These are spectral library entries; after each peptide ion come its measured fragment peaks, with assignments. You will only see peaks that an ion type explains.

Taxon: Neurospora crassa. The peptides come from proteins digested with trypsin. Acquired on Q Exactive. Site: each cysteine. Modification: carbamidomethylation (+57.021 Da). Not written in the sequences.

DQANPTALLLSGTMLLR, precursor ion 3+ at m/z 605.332
- m/z:104.053; h:109; label:imm M
- m/z:112.088; h:188; label:imm R-17
- m/z:158.092; h:179; label:y(1)-17
- m/z:175.119; h:999; label:y(1)
- m/z:227.066; h:105; label:b(2)-17
- m/z:244.094; h:265; label:b(2)
- m/z:252.135; h:99; label:int PTA-18
- m/z:270.145; h:53; label:int PTA
- m/z:271.177; h:87; label:y(2)-17
- m/z:288.203; h:186; label:y(2)
- m/z:315.129; h:48; label:b(3)
- m/z:401.289; h:51; label:y(3)
- m/z:532.327; h:89; label:y(4)
- m/z:633.374; h:50; label:y(5)
- m/z:690.401; h:351; label:y(6)
- m/z:698.317; h:121; label:b(7)
- m/z:759.418; h:95; label:y(7)-18
- m/z:777.431; h:567; label:y(7)
- m/z:811.400; h:121; label:b(8)
- m/z:890.515; h:282; label:y(8)
- m/z:1003.585; h:51; label:y(9)
Confidence in the match: almost certain, 99%

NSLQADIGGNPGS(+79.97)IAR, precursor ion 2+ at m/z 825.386
- m/z:101.072; h:193; label:imm Q
- m/z:155.082; h:111; label:int PG
- m/z:173.129; h:273; label:int SL-28
- m/z:174.088; h:207; label:a(2)
- m/z:175.119; h:681; label:y(1)
- m/z:183.113; h:89; label:int SL-18
- m/z:184.073; h:152; label:b(2)-18
- m/z:200.104; h:102; label:int QA
- m/z:201.123; h:281; label:int SL
- m/z:202.083; h:600; label:b(2)
- m/z:242.150; h:252; label:int LQ
- m/z:246.156; h:271; label:y(2)
- m/z:297.157; h:327; label:b(3)-18
- m/z:298.141; h:242; label:b(3)-17
- m/z:315.130; h:243; label:int QAD
- m/z:315.168; h:526; label:b(3)
- m/z:359.240; h:131; label:y(3)
- m/z:582.338; h:629; label:y(6)-98
- m/z:680.314; h:184; label:y(6)
- m/z:753.402; h:265; label:y(8)-98
- m/z:810.422; h:999; label:y(9)-98
- m/z:908.398; h:201; label:y(9)
- m/z:923.509; h:424; label:y(10)-98
- m/z:1038.534; h:383; label:y(11)-98
- m/z:1109.571; h:429; label:y(12)-98
- m/z:1237.625; h:109; label:y(13)-98
Confidence in the match: almost certain, 99%